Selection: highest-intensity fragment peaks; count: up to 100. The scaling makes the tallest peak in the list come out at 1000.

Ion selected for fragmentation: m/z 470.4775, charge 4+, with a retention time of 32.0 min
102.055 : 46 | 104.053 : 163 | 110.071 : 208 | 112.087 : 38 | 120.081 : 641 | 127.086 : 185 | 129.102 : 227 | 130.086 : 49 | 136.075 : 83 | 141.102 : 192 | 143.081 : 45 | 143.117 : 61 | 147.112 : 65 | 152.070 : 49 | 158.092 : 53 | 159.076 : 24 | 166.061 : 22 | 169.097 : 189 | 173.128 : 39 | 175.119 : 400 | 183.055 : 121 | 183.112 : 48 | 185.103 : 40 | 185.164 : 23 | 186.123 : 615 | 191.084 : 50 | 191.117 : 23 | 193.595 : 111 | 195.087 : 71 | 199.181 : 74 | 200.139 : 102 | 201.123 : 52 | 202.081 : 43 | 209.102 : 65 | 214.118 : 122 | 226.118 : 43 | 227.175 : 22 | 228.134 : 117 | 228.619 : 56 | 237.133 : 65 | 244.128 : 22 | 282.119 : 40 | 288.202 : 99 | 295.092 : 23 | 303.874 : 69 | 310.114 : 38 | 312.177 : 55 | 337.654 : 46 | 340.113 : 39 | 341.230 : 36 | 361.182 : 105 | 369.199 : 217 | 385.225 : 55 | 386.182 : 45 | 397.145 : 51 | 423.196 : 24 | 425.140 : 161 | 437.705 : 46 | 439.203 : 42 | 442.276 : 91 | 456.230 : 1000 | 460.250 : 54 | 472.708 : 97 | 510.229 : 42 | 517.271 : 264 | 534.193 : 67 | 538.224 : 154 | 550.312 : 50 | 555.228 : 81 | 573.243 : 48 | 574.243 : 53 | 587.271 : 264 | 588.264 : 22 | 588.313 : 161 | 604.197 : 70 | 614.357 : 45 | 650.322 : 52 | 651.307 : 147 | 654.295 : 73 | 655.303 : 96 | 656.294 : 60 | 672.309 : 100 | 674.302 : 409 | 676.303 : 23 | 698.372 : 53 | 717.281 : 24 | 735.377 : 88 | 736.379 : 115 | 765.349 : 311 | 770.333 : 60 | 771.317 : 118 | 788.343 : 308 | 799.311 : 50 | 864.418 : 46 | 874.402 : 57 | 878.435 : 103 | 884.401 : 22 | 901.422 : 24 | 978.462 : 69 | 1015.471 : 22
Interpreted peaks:
y1 +R 175.119
y2 +H 312.177
y3 +G 369.199
y3(2+) 185.103
y4 +S 456.230
y4(2+) 228.619
y5 +M 587.271
y6 +S 674.302
y6(2+) 337.654
y7 +N 788.343
y8 +I 901.422
y9 +N 1015.471
b2 +NV 214.118
b8 864.418
b9 +N 978.462
y1-NH3 158.092
y4-NH3 439.203
y6-H2O 656.294
y7-H2O 770.333
y7-NH3 771.317
y8-NH3 884.401
a2 186.123
internal GH 195.087
internal II-CO 199.181
internal IN-CO 200.139
internal NS 202.081
internal II 227.175
internal IN 228.134
internal SGH 282.119
internal DGH 310.114
internal DGHI 423.196
internal DDGH 425.140
M immonium 104.053
H immonium 110.071
R-NH3 immonium 112.087
Possible sequences:
  NVDDGHIININSMSGHR (99%)
Molecular formula: C76H123N27O27S; Calculated monoisotopic mass: 1877.8802 Da; Matched intensity: 47%; Bond coverage: 10 of 16; Taxon: Homo sapiens; Precursor neutral mass: 1877.881 Da; Residues the ladder does not order: N1-V2, D3-I8

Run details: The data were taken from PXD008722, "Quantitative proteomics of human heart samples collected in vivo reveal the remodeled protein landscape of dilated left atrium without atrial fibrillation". Organism of origin: Homo sapiens. Conditions of this sample: material: right atrium biopsy; clinical group: mitral valve regurgitation; fraction: 12. Digestion: trypsin. These are HCD spectra acquired on Q Exactive.